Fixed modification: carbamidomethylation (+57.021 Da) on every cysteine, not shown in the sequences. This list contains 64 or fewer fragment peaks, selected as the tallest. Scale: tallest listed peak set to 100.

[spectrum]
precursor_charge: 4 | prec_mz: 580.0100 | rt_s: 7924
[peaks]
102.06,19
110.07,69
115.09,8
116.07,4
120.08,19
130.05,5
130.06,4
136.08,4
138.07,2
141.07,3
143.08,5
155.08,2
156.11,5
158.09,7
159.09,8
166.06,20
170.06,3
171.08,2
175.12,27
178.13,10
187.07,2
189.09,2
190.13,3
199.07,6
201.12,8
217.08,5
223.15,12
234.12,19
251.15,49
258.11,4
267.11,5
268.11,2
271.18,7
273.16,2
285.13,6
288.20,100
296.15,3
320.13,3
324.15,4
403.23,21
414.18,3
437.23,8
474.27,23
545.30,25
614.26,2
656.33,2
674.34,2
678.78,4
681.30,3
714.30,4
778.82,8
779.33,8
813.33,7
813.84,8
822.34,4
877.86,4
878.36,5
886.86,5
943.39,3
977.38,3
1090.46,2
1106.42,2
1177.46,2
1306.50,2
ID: LHWEDFDFHEAESEAADIR
Chance of being right: 99%
PTMs: none
Chemical formula: C103H141N27O35
Precursor mass error: +1.1 ppm
Intensity explained: 83%
Bond coverage: 15 of 18
From protein: Cytosol aminopeptidase domain-containing protein (Bma-lap-2, A0A4E9FSX9)
Residues: 413-431
Taxon: Brugia malayi
Measured neutral mass: 2316.011 Da
Order not fixed by the main ion series: L1-H2, E4-D5, F6-D7
Peaks accounted for: 102.06: immonium E | 110.07: immonium H | 115.09: internal-AA-CO | 120.08: immonium F | 143.08: internal-AA | 158.09: y1-NH3 | 159.09: immonium W | 175.12: y1 | 187.07: internal-AD | 189.09: internal-ES-CO | 199.07: internal-ES-H2O | 217.08: internal-ES | 223.15: a2 | 251.15: b2 | 258.11: internal-AAD | 267.11: internal-HE | 271.18: y2-NH3 | 273.16: y5²⁺ | 285.13: internal-FH | 288.20: y2 | 296.15: internal-HW-CO | 324.15: internal-HW | 403.23: y3 | 414.18: internal-FHE | 437.23: b3 | 474.27: y4 | 545.30: y5 | 614.26: b9²⁺ | 656.33: y6-H2O | 674.34: y6 | 678.78: b10²⁺ | 681.30: b5 | 714.30: b11²⁺ | 778.82: b12²⁺ | 779.33: b12²⁺+i | 813.33: b13-H2O²⁺ | 813.84: b13-H2O²⁺+i | 822.34: b13²⁺ | 877.86: b14-H2O²⁺ | 878.36: b14-H2O²⁺+i | 886.86: b14²⁺ | 943.39: b7 | 1090.46: b8

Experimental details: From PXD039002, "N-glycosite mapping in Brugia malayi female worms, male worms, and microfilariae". The origin of the sample is Brugia malayi. Conditions of this sample: material: microfilariae; time: microfilariae; treatment: PNGase F deglycosylation in 18O water; extract: total tryptic peptides (no enrichment). Proteolysis was carried out with trypsin. Instrument = Q Exactive; fragmentation = HCD.